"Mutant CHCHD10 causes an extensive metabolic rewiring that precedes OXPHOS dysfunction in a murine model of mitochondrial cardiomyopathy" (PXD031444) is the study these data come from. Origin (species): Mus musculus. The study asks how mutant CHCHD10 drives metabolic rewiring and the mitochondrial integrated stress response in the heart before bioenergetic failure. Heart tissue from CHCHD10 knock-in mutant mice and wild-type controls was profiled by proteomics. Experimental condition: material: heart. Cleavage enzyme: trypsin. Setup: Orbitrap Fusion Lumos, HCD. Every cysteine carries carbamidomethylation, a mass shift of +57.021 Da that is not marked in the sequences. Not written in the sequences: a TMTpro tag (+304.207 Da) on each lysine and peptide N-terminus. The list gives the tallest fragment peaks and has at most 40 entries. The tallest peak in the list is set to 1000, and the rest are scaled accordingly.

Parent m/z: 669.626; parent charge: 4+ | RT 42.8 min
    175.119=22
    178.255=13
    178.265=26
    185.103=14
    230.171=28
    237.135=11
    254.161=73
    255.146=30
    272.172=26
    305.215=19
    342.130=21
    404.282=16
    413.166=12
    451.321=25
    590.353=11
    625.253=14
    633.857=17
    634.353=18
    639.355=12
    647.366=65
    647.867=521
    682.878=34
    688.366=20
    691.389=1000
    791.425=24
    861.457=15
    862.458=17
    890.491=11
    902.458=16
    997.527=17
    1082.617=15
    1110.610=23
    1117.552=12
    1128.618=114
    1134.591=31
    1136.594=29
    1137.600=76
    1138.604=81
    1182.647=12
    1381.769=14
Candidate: QKENADPRPAVQFSNLPR 0.90
PTMs: only the fixed ones; Chemical formula: C105[13C]14H193N31[15N]4O34; Calculated mass: 2674.4800 Da; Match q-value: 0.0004; Organism: Mus musculus; Order not fixed by the main ion series: Q1-A5, P7-R8, P9-V11, Q12-L16
Identified fragments:
mz,ion
175.119,y1
254.161,y2-H2O
255.146,y2-NH3
272.172,y2
305.215,whole tag
590.353,b5++
633.857,y11-H2O++
634.353,y11-NH3++
639.355,b6-NH3++
647.867,b6++
682.878,y12-NH3++
691.389,y12++
861.457,y7
862.458,y7 M+1
1110.610,y10-H2O
1128.618,y10
1381.769,y12